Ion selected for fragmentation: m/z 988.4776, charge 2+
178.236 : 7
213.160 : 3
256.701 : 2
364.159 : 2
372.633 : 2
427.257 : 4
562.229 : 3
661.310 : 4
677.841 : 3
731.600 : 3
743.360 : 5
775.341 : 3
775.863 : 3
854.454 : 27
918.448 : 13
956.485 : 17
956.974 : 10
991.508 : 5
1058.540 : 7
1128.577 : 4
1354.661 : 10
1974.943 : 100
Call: LVVDMPEHHPGNLGGTM[Oxidation]R [0.60]; or anything else [0.40]
Neutral mass: 1974.941 Da
Interpreted peaks:
mz,ion
213.160,b2
427.257,b4
661.310,y12²⁺
854.454,y9-CH4SO
918.448,y9
956.485,parent-CH4SO²⁺
991.508,y10-CH4SO
1354.661,y13-CH4SO

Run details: Species in the dataset: Spodoptera frugiperda and Trichoplusia ni. Sample details: strain: High Five; material: cells; extract: tryptic peptides, high pH reversed-phase prefractionated; method: MaxQuant Andromeda peak list, HCD FTMS. For digestion, trypsin was used. The software merged each recognised isotope cluster into one peak at charge 1.